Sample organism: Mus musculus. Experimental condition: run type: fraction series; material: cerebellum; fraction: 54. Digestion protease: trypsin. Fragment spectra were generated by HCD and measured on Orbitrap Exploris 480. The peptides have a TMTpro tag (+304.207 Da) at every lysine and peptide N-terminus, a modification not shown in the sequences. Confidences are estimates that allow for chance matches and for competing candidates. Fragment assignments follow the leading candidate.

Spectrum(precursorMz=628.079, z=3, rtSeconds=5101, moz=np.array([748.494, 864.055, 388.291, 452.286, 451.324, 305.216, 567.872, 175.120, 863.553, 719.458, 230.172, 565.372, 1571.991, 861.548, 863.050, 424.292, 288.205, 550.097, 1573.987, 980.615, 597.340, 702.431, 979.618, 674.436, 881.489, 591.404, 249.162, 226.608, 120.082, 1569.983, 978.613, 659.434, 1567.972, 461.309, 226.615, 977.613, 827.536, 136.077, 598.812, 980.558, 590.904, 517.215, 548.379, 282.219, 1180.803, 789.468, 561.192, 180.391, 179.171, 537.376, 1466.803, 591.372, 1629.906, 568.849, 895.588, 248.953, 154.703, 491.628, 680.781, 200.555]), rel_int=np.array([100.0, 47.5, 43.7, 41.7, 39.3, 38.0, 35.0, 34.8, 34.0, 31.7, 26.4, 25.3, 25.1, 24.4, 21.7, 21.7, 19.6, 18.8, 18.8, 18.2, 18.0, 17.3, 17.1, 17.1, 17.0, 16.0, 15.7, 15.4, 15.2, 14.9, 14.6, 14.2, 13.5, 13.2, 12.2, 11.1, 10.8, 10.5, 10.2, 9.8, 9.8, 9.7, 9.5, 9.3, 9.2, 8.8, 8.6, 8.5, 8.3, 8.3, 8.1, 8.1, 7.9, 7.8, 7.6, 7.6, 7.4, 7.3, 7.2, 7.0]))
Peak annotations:
| m/z | ion |
|---|---|
| 451.324 | y(1) |
| 748.494 | y(4) |
| 1180.803 | y(5) |
| 590.904 | y(5)(2+) |
| 659.434 | y(6)(2+) |
| 452.286 | b(1) |
| 565.372 | b(2) |
| 702.431 | b(3) |
| 567.872 | b(4)(2+) |
| 424.292 | a(1) |
| 537.376 | a(2) |
| 674.436 | a(3) |
| 120.082 | F immonium |
| 305.216 | intact tag |
Sequences that fit:
1. FIHKPSLK (99%)
Backbone bonds with an ion: 5 of 7
Protein: Alpha-1,3/1,6-mannosyltransferase ALG2 (Alg2, Q9DBE8)
Position in protein: 376-383
Observed mass: 1881.215 Da
Order not fixed by the main ion series: P5-L7